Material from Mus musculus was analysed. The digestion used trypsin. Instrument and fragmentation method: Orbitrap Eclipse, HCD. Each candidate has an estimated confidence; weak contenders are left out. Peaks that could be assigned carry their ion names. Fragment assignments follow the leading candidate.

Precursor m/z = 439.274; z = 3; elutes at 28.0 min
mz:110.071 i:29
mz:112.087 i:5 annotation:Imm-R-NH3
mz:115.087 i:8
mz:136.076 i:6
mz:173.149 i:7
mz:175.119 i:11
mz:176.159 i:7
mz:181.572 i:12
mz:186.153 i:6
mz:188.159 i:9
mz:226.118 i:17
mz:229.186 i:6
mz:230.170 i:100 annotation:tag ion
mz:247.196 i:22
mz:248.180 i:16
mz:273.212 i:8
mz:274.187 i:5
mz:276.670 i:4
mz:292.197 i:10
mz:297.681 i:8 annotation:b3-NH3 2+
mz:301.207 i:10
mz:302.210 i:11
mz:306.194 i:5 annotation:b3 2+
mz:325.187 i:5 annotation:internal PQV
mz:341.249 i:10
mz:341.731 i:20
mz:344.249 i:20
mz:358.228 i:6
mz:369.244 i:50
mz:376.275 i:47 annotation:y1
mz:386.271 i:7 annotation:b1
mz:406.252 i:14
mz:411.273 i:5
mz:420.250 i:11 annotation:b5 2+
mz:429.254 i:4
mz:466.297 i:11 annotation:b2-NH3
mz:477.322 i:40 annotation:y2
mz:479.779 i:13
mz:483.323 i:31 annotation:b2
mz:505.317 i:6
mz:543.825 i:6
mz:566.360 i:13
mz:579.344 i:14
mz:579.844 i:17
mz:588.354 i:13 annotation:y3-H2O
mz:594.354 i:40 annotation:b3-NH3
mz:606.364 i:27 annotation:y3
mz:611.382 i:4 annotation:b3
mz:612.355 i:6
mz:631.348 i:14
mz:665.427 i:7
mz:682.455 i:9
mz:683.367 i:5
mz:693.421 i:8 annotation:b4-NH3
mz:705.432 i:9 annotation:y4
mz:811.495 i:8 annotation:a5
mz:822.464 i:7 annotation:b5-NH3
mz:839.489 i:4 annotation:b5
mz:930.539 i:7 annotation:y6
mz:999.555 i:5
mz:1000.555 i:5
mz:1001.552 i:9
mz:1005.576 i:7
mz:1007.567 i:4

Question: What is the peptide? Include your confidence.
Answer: (+229.16)-RPQVETK(+229.16)
Certainty: confident

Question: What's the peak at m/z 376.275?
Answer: The identity of the m/z 376.275 peak is y1: the last residue (K), charge 1+.